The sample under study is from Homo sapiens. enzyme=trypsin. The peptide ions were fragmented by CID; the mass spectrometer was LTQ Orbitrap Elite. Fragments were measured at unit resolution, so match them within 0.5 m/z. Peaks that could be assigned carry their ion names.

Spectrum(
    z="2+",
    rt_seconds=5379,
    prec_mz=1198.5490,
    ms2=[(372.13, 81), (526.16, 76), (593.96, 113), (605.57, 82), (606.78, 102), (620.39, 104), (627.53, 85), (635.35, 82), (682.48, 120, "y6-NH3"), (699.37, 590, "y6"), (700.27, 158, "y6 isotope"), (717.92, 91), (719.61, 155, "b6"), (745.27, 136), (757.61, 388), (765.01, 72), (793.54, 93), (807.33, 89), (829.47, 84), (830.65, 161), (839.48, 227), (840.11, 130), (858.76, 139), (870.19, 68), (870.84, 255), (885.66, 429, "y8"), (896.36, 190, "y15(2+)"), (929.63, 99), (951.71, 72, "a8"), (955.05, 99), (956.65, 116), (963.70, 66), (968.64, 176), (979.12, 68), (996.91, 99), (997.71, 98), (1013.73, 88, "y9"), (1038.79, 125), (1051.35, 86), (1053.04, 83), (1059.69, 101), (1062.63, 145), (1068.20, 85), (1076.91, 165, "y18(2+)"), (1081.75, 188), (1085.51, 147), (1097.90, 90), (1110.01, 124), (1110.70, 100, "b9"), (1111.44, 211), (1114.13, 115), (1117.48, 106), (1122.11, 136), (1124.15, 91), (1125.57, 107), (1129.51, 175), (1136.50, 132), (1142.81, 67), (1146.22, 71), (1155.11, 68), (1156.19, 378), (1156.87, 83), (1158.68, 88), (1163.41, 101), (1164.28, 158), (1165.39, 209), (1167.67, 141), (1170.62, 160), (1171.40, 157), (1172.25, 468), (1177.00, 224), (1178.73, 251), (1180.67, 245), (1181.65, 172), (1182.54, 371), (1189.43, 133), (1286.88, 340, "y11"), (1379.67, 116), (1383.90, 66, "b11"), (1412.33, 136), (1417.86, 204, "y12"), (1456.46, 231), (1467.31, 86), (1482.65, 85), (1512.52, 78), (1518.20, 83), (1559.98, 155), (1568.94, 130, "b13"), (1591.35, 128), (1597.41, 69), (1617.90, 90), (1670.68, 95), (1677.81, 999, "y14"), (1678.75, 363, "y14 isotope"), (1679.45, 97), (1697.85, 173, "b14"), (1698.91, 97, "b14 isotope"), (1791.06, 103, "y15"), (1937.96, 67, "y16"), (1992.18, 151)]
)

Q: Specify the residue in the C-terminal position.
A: The residue is arginine (R).

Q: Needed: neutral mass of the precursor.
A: Mass (neutral) 2395.083 Da, computed as (m/z − 1.00728) × 2.

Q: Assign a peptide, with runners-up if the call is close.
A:
* EDVDFLPYMSWQGEPQEAVR (confidence 99%)